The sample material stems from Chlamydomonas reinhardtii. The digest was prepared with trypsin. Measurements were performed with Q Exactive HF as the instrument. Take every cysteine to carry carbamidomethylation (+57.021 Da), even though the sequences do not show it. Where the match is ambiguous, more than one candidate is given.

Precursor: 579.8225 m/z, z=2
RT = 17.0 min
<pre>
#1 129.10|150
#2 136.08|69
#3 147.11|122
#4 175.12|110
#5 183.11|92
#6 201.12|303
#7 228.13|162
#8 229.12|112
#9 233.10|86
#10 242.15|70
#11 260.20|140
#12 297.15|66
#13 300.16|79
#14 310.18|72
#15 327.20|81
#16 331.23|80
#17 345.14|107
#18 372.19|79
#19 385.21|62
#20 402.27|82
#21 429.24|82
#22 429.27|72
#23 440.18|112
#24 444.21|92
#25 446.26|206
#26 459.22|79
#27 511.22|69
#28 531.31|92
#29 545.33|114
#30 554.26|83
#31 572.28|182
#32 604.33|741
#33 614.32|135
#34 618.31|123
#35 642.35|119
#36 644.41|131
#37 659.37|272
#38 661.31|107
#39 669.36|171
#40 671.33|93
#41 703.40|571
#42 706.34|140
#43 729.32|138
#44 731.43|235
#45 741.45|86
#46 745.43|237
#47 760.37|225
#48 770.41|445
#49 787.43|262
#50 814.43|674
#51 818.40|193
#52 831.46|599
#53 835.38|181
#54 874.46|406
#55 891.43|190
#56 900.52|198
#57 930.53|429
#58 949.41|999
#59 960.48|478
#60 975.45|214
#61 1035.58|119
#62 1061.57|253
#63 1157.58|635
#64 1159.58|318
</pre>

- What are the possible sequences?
  EVVQVSQELK (high)

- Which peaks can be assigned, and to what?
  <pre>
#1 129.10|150 [y1-18]
#2 136.08|69 [?]
#3 147.11|122 [y1]
#4 175.12|110 [?]
#5 183.11|92 [?]
#6 201.12|303 [a2]
#7 228.13|162 [?]
#8 229.12|112 [b2]
#9 233.10|86 [?]
#10 242.15|70 [?]
#11 260.20|140 [y2]
#12 297.15|66 [?]
#13 300.16|79 [?]
#14 310.18|72 [b3-18]
#15 327.20|81 [int(VVQ)]
#16 331.23|80 [?]
#17 345.14|107 [int(SQE)]
#18 372.19|79 [?]
#19 385.21|62 [?]
#20 402.27|82 [?]
#21 429.24|82 [?]
#22 429.27|72 [?]
#23 440.18|112 [?]
#24 444.21|92 [int(VSQE)]
#25 446.26|206 [?]
#26 459.22|79 [?]
#27 511.22|69 [?]
#28 531.31|92 [?]
#29 545.33|114 [?]
#30 554.26|83 [?]
#31 572.28|182 [?]
#32 604.33|741 [y5]
#33 614.32|135 [?]
#34 618.31|123 [?]
#35 642.35|119 [b6]
#36 644.41|131 [?]
#37 659.37|272 [?]
#38 661.31|107 [?]
#39 669.36|171 [?]
#40 671.33|93 [?]
#41 703.40|571 [y6]
#42 706.34|140 [?]
#43 729.32|138 [?]
#44 731.43|235 [?]
#45 741.45|86 [?]
#46 745.43|237 [?]
#47 760.37|225 [?]
#48 770.41|445 [b7]
#49 787.43|262 [?]
#50 814.43|674 [y7-17]
#51 818.40|193 [?]
#52 831.46|599 [y7]
#53 835.38|181 [?]
#54 874.46|406 [?]
#55 891.43|190 [?]
#56 900.52|198 [?]
#57 930.53|429 [y8]
#58 949.41|999 [?]
#59 960.48|478 [?]
#60 975.45|214 [?]
#61 1035.58|119 [?]
#62 1061.57|253 [?]
#63 1157.58|635 [?]
#64 1159.58|318 [?]
</pre>
Apparently also in the isolation window: EMLQQEAALK (2+), giving y3 331.23, y4 402.27, y6 659.37, y7 787.43, y8 900.52